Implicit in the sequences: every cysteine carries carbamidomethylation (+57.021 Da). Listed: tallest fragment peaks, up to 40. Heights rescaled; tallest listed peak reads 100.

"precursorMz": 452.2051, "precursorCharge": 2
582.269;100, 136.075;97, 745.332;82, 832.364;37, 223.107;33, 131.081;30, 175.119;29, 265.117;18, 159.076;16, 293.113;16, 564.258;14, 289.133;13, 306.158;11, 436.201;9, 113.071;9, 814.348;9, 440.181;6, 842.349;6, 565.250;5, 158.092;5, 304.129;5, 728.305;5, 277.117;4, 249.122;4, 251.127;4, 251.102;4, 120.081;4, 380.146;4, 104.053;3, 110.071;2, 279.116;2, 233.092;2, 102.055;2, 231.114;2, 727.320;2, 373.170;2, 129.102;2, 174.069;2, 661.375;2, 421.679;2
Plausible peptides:
#1 ASYEFMR | high, 98%
Precursor error: +0.0 ppm
Backbone bonds with an ion: 5 of 6
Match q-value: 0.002
Fragment ions: 175.119: y1, 306.158: y2, 582.269: y4, 745.332: y5, 373.170: y5^2+, 832.364: y6, 159.076: b2, 158.092: y1-NH3, 289.133: y2-NH3, 436.201: y3-NH3, 564.258: y4-H2O, 727.320: y5-H2O, 728.305: y5-NH3, 814.348: y6-H2O, 304.129: b3-H2O, 131.081: a2, 223.107: internal SY-CO, 233.092: internal SY-H2O, 249.122: internal EF-CO, 251.102: internal SY, 265.117: internal YE-CO, 277.117: internal EF, 279.116: internal FM, 293.113: internal YE, 380.146: internal SYE, 440.181: internal YEF, 102.055: imm E, 104.053: imm M, 120.081: imm F, 136.075: imm Y

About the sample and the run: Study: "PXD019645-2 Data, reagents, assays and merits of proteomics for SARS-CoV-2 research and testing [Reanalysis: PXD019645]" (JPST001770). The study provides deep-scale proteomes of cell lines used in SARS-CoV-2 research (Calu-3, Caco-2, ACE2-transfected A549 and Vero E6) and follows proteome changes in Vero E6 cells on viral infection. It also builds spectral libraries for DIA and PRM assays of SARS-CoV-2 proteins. The peptides result from digestion with trypsin. Mass spectrometer: Orbitrap Fusion Lumos.